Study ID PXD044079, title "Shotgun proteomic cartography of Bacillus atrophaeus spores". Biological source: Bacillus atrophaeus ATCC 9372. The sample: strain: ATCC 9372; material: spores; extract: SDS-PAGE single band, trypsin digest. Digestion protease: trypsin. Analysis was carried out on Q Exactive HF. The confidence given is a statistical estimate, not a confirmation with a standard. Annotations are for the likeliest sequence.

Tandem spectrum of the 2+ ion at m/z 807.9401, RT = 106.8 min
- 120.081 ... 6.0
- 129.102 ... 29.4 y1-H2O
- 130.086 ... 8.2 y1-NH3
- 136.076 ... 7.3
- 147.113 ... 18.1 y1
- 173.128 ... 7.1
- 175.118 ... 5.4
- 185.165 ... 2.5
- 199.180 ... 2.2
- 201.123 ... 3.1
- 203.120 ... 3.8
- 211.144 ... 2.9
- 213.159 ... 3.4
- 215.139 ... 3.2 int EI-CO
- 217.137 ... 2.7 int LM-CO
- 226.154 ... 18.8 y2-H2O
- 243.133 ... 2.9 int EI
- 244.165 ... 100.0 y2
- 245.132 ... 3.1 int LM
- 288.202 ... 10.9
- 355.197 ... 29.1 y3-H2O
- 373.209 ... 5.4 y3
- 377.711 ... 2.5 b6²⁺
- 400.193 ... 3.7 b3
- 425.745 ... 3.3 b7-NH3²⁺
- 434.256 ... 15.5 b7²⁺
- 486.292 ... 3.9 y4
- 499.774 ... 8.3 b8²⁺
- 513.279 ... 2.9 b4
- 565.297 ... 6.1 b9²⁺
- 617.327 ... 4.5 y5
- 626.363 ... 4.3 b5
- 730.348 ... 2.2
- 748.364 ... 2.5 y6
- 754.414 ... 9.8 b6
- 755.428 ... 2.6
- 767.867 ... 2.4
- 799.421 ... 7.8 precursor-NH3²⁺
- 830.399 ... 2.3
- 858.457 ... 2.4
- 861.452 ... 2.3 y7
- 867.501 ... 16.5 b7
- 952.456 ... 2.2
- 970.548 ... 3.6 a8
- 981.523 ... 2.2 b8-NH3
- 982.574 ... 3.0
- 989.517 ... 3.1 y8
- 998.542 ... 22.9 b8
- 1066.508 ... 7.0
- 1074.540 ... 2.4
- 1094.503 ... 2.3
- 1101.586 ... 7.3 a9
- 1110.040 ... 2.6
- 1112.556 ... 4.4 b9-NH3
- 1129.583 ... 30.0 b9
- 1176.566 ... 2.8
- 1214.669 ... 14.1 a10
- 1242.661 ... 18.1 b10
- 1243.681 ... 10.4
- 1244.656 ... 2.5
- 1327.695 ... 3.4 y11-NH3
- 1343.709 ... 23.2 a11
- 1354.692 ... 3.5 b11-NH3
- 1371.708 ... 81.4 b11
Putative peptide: RNEILQLMMIEPK (confidence 99%)
Monoisotopic mass: 1613.8633 Da | Precursor mass error: +1.4 ppm | Matched intensity: 84% | Backbone bonds with an ion: 10 of 12 | Neutral mass: 1613.866 Da